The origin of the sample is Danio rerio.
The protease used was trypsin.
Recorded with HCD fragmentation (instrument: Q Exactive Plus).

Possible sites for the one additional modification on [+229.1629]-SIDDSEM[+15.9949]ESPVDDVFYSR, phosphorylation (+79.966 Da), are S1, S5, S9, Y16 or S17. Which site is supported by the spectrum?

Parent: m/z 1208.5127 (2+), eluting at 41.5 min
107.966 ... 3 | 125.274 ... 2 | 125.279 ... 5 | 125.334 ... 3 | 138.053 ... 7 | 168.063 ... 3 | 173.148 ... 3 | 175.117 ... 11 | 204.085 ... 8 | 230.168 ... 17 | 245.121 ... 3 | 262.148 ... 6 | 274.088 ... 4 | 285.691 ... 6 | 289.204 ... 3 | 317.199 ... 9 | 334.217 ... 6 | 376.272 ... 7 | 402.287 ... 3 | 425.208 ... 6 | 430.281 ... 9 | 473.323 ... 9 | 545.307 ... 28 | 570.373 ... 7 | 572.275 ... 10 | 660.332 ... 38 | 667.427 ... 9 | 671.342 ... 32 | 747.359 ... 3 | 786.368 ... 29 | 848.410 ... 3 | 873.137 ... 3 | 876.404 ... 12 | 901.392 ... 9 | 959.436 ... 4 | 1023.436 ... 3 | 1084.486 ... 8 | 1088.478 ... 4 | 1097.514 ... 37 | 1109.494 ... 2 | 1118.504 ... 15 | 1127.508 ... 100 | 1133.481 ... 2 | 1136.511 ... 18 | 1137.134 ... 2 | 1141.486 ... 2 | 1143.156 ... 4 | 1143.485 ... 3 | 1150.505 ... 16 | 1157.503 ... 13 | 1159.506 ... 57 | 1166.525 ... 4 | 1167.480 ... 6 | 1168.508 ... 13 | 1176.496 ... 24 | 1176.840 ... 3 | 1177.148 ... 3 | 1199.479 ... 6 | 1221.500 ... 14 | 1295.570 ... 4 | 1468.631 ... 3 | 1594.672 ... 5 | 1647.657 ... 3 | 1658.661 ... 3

The modified site is S9, giving [+229.1629]-SIDDSEM[+15.9949]ES[+79.9663]PVDDVFYSR. What is seen for b5 at 747.359, b6 at 876.404 and b7 at 1023.436 fits S9 and does not fit S5. y5 at 671.342, y6 at 786.368 and y9 at 1097.514 will fit S9 but will not fit Y16. Supporting ion data: b3 at 545.307, b4 at 660.332 and b6 at 876.404. Fit: S9, not S1.

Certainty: almost certain, 99%
Assigned peaks: 175.117 -> y1, 230.168 -> cleaved tag, 245.121 -> y2-NH3, 262.148 -> y2, 289.204 -> a1, 317.199 -> b1, 402.287 -> a2, 425.208 -> y3, 430.281 -> b2, 545.307 -> b3, 572.275 -> y4, 660.332 -> b4, 671.342 -> y5, 747.359 -> b5, 786.368 -> y6, 848.410 -> a6, 876.404 -> b6, 901.392 -> y7, 959.436 -> b7-CH4SO, 1023.436 -> b7, 1088.478 -> b8-CH4SO, 1097.514 -> y9, 1159.506 -> precursor-H3PO4^2+, 1166.525 -> y10-H3PO4, 1176.496 -> precursor-CH4SO^2+, 1199.479 -> precursor-H2O^2+, 1221.500 -> b9-H3PO4, 1295.570 -> y11-H3PO4, 1647.657 -> b13-H3PO4